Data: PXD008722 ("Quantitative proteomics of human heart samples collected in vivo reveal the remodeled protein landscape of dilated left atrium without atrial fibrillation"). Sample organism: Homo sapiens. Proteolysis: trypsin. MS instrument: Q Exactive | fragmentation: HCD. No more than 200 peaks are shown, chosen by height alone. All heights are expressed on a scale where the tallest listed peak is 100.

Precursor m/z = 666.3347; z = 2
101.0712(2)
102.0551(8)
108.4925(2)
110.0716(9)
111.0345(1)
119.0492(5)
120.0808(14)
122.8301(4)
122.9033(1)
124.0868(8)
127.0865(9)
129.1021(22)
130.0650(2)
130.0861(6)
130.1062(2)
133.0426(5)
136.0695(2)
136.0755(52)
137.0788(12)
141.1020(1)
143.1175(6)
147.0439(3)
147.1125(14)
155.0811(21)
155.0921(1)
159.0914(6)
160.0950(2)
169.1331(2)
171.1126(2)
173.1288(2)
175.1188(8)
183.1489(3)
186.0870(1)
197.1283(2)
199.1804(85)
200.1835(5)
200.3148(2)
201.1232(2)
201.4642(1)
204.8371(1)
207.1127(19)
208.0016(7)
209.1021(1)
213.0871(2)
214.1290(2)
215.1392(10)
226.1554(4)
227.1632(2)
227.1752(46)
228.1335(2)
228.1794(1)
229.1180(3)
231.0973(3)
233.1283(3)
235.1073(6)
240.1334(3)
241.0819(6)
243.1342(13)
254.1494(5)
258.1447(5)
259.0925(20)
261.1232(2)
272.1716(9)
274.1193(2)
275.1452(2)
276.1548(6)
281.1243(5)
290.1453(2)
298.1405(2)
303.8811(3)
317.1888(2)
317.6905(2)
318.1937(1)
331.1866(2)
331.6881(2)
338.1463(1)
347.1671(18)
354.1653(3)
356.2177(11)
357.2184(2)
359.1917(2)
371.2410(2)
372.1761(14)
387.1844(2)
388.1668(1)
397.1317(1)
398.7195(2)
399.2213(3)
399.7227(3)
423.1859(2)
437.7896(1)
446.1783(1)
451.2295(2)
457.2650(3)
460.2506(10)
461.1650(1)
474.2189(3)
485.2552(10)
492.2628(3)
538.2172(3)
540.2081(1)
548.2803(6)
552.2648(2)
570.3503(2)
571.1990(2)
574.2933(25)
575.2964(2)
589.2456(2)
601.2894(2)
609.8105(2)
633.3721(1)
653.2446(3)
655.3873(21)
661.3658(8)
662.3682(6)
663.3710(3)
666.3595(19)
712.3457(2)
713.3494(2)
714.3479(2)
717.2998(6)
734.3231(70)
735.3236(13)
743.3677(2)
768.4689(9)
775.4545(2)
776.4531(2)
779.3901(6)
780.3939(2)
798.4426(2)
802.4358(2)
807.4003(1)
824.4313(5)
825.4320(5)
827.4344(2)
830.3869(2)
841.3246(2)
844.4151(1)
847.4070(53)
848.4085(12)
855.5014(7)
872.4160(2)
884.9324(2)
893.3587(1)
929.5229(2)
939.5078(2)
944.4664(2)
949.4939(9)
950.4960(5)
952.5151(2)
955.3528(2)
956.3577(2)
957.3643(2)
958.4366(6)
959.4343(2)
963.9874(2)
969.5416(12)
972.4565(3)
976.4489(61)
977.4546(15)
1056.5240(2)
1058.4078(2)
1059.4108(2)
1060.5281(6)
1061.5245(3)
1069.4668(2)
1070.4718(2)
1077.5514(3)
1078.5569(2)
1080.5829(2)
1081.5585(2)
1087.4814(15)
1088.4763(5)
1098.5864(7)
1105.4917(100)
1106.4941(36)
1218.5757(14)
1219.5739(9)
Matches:
* LLEEIC[+57.0215]NLGRD [99%]
Modified residues: carbamidomethylation on C6; Chemical formula: C55H94N16O20S; Theoretical neutral mass: 1330.6551 Da; Mass error: -0.2 ppm; Bond coverage: 9 of 10; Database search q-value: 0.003; From protein: E3 ubiquitin-protein ligase HUWE1 (HUWE1, Q7Z6Z7); Species: Homo sapiens; Termini: one end was not made by the enzyme; Order not shown by the fragments: R10-D11
Peak annotations: 102.0551 (imm. E); 133.0426 (imm. C(cam)); 143.1175 (int(LG-CO)); 171.1126 (int(LG)); 199.1804 (a2); 200.1835 (a2 13C); 214.1290 (int(GR)); 215.1392 (int(LE-CO)); 227.1752 (b2); 228.1335 (int(NL)); 228.1794 (b2 13C); 231.0973 (int(EE-CO)); 241.0819 (int(EE-H2O)); 243.1342 (int(LE)); 259.0925 (int(EE)); 274.1193 (int(IC[+57.0215])); 290.1453 (y2); 347.1671 (y3); 354.1653 (int(LEE-H2O)); 356.2177 (b3); 357.2184 (b3 13C); 372.1761 (int(LEE)); 388.1668 (int(IC[+57.0215]N)); 457.2650 (a4); 460.2506 (y4); 485.2552 (b4); 574.2933 (y5); 575.2964 (y5 13C); 717.2998 (y6-NH3); 734.3231 (y6); 735.3236 (y6 13C); 830.3869 (y7-NH3); 847.4070 (y7); 848.4085 (y7 13C); 872.4160 (b7); 958.4366 (y8-H2O); 959.4343 (y8-H2O 13C); 976.4489 (y8); 977.4546 (y8 13C); 1087.4814 (y9-H2O); 1088.4763 (y9-H2O 13C); 1105.4917 (y9); 1106.4941 (y9 13C); 1218.5757 (y10); 1219.5739 (y10 13C)